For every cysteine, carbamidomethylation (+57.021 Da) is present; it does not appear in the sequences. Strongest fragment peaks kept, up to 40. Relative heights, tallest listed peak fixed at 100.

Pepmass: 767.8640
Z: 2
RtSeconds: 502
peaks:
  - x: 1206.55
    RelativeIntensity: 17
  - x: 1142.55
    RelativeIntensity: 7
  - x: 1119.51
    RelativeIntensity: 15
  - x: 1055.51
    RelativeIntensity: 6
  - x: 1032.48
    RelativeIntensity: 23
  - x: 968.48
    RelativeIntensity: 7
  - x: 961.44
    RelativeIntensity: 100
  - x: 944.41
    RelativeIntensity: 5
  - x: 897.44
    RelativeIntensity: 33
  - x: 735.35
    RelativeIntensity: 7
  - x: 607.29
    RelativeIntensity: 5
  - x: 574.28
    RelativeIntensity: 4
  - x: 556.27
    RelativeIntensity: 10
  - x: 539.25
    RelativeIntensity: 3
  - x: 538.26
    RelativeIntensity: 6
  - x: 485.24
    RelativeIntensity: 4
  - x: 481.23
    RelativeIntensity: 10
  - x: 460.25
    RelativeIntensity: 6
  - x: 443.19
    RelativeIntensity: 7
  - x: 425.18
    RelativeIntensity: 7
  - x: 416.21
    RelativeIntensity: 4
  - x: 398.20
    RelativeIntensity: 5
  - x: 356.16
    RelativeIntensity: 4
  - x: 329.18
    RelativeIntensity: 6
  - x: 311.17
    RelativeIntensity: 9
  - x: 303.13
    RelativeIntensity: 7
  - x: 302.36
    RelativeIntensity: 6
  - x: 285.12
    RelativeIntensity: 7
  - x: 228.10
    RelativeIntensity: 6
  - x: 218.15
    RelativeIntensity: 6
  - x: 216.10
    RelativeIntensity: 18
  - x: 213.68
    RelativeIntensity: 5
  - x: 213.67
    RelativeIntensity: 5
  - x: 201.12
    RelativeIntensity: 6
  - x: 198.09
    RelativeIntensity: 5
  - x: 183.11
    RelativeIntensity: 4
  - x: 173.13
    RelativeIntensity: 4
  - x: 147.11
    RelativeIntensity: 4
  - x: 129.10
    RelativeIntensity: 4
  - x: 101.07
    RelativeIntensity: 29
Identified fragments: y1 +K 147.11 | y2 +A 218.15 | y4 +NQ 460.25 | y5 +M[Oxidation] 607.29 | y6 +Q 735.35 | y8 +PE 961.44 | y8²⁺ 481.23 | y9 +A 1032.48 | y10 +S 1119.51 | y11 +S 1206.55 | b2 +LS 201.12 | b3 +Q 329.18 | b4 +S 416.21 | b6 +SA 574.28 | y1-H2O 129.10 | y8-CH4SO 897.44 | y8-NH3 944.41 | y9-CH4SO 968.48 | y10-CH4SO 1055.51 | y11-CH4SO 1142.55 | b2-H2O 183.11 | b3-H2O 311.17 | b4-H2O 398.20 | b5-H2O 485.24 | b6-H2O 556.27 | a2 173.13 | int. SQ-H2O 198.09 | int. SQ 216.10 | int. SQS-H2O 285.12 | int. SQS 303.13 | Imm-Q 101.07
Proposed peptide: LSQSSAPEQM[Oxidation]NQAK (confidence 99%)
Modifications: oxidation on M10
Monoisotopic mass: 1533.7093 Da
Precursor error: +2.7 ppm
Explained intensity: 88%
Bonds covered: 10 of 13
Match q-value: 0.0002
Protein match: Enhanced entry protein EnhC (JBJ86_00680, A0AAN5SZC6)
Specificity: one end was not made by the enzyme
Residues whose order the peaks leave open: L1-S2, P7-E8, N11-Q12

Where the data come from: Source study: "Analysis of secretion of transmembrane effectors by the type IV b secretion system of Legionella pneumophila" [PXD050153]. The sample material stems from Legionella pneumophila. The enzyme used for digestion was trypsin. Tandem mass spectra were obtained on Q Exactive by means of HCD fragmentation.